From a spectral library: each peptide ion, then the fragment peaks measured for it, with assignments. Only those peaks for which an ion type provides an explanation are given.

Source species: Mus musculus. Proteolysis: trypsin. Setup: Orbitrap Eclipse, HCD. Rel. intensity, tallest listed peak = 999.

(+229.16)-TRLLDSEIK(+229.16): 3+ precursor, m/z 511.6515
112.0871	43	immonium R-NH3
230.1702	999	tag ion
244.1632	120	b2²⁺
331.2178	54	b1
344.2131	44	y4-H2O²⁺
376.2758	745	y1
414.7606	256	b5²⁺
470.2922	232	b2-NH3
489.3596	368	y2
583.3765	202	b3-NH3
618.4019	54	y3
688.4121	77	y4-NH3
696.4612	56	b4-NH3
705.4339	174	y4
811.4872	86	b5-NH3
820.4583	60	y5
828.5092	93	b5
1044.5873	60	b7
Confidence: 99%

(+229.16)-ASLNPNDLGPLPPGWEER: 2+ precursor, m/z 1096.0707
155.0815	44	int. GP
158.0923	53	y1-NH3
159.0916	92	immonium W
175.1187	201	y1
183.1489	66	int. PL-CO
211.1440	47	int. PL
212.1028	55	int. NP
230.1700	999	tag ion
244.1080	42	int. GW
252.1342	38	int. PPG
268.1657	41	int. LGP
273.2122	267	a1
301.2072	385	b1
304.1613	141	y2
327.1297	166	int. PND
341.1607	74	int. PGW
360.2443	172	a2
370.2288	61	b2-H2O
388.2392	532	b2
438.2133	94	int. PPGW
470.2032	67	int. PGWE
473.3283	200	a3
483.3127	45	b3-H2O
501.3231	224	b3
567.2560	99	int. PPGWE
587.3713	109	a4
599.2454	40	int. PGWEE
615.3660	392	b4
619.2837	26	y4
676.3043	44	y5
696.2987	69	int. PPGWEE
756.3308	78	y6-NH3
773.3573	88	y6
826.4613	41	b6
852.3992	50	y7-H2O
853.3834	260	y7-NH3
870.4095	337	y7
924.4596	30	b7-NH3
941.4877	219	b7
1054.5698	45	b8
1080.5472	63	y9
1111.5922	79	b9
1120.5452	31	y10-NH3
1137.5674	154	y10
1250.6510	365	y11
1365.6754	27	y12
1576.7719	102	y14
Confidence: 99%

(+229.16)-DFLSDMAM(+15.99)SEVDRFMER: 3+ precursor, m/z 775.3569
112.0870	49	immonium R-NH3
120.0808	234	immonium F
158.0924	55	y1-NH3
175.1189	573	y1
201.1233	42	int. LS
217.0819	47	int. SE
219.0796	40	int. AM(+15.99)
230.1701	549	tag ion
304.1616	63	y2
345.1971	349	b1
369.6894	327	y5²⁺
435.2021	75	y3
464.2708	158	a2
476.7370	90	y7²⁺
492.2654	281	b2
541.2576	68	y8²⁺
541.7589	84	y8²⁺ M+1
564.2594	40	y4-H2O
577.3532	55	a3
582.2703	182	y4
584.7733	57	y9²⁺
585.2755	59	y9²⁺ M+1
605.3491	173	b3
674.3707	42	b4-H2O
692.3812	114	b4
721.3433	120	y5-NH3
738.3707	95	y5
754.0233	223	p-CH4SO³⁺
779.4153	44	a5
789.3958	58	b5-H2O
807.4075	999	b5
836.3701	127	y6-NH3
935.4390	93	y7-NH3
938.4475	236	b6
1009.4836	165	b7
1151.5131	100	y9-NH3
Confidence: 99%